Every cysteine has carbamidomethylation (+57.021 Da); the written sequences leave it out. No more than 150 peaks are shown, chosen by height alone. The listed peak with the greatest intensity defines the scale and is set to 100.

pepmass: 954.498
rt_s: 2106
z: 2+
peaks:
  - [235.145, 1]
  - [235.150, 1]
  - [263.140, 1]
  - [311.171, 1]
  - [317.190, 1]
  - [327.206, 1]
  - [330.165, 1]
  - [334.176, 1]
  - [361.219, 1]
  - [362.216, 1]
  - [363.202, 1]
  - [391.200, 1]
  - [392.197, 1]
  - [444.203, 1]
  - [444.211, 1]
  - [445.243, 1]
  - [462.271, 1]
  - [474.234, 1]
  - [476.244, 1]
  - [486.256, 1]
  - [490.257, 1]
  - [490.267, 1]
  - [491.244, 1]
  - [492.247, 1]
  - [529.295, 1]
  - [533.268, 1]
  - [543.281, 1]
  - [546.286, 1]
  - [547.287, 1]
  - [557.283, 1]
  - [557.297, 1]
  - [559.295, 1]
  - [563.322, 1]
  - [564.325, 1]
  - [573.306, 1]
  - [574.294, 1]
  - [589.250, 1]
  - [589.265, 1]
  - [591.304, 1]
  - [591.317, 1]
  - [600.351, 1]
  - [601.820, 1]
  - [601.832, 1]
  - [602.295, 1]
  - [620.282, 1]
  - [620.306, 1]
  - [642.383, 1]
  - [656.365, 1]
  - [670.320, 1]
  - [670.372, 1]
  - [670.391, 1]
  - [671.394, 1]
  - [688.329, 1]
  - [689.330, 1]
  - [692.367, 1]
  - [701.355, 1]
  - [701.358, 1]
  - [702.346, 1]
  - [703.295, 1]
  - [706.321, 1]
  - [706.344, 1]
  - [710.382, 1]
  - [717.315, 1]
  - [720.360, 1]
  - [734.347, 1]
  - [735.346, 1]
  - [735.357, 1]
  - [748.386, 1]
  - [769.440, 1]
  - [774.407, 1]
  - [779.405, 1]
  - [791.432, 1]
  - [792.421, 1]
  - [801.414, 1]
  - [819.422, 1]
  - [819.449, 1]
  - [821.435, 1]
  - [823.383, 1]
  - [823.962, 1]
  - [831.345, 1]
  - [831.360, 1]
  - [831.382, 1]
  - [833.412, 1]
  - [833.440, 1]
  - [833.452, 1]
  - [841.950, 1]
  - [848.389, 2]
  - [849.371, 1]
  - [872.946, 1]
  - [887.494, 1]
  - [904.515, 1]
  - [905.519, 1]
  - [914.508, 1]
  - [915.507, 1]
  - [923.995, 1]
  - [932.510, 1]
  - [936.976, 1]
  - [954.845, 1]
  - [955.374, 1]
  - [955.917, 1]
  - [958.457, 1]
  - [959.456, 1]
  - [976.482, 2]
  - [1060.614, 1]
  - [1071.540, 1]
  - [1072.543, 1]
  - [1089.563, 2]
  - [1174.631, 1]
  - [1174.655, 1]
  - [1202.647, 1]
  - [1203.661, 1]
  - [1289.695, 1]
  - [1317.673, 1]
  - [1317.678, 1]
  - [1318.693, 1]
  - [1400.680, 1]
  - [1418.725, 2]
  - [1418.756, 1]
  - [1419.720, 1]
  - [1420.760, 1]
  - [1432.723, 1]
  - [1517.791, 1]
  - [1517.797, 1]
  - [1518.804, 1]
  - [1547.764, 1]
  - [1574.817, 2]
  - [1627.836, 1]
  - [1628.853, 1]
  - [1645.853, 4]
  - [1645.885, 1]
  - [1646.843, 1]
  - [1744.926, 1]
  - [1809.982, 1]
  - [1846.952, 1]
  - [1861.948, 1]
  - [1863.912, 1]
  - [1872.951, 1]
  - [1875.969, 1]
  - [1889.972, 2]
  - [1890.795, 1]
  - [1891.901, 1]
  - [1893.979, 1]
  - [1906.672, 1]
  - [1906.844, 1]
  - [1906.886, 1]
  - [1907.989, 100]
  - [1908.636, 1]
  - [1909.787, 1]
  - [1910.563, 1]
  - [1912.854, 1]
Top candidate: YVAGVTDIIKNNSGDSVR (90%)
Calculated mass: 1906.9749 Da
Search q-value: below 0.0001
Measured neutral mass: 1906.981 Da
Peak labels: [(361.22, "y_3"), (476.24, "y_4"), (533.27, "y_5"), (620.31, "y_6"), (734.35, "y_7"), (848.39, "y_8"), (976.48, "y_9"), (1089.56, "y_10"), (1202.65, "y_11"), (601.83, "y_11(2+)"), (1317.68, "y_12"), (1418.73, "y_13"), (1517.80, "y_14"), (1574.82, "y_15"), (1645.85, "y_16"), (1744.93, "y_17"), (263.14, "b_2"), (334.18, "b_3"), (391.20, "b_4"), (490.27, "b_5"), (591.32, "b_6"), (706.34, "b_7"), (819.42, "b_8"), (932.51, "b_9"), (1060.61, "b_10"), (1174.66, "b_11"), (1547.76, "b_15"), (602.30, "y_6-H2O"), (717.32, "y_7-NH3"), (831.36, "y_8-NH3"), (701.36, "y_13-NH3(2+)"), (779.41, "y_15-NH3(2+)"), (1627.84, "y_16-H2O"), (573.31, "b_6-H2O"), (688.33, "b_7-H2O"), (801.41, "b_8-H2O"), (235.15, "a_2"), (363.20, "a_4"), (462.27, "a_5"), (563.32, "a_6"), (791.43, "a_8"), (904.52, "a_9"), (1907.99, "precursor"), (689.33, "b_7-H2O+i"), (735.35, "y_7+i"), (735.36, "y_7+i"), (905.52, "a_9+i"), (1318.69, "y_12+i"), (1419.72, "y_13+i"), (1518.80, "y_14+i"), (1628.85, "y_16-H2O+i"), (1646.84, "y_16+i")]

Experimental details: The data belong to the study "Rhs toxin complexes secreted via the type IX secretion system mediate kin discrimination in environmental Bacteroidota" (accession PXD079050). Organism: Chryseobacterium nematophagum. Experimental condition: material: culture supernatant (secreted proteins); time: overnight culture; extract: TCA precipitation. Digestion enzyme: trypsin. The measurements were made on timsTOF HT.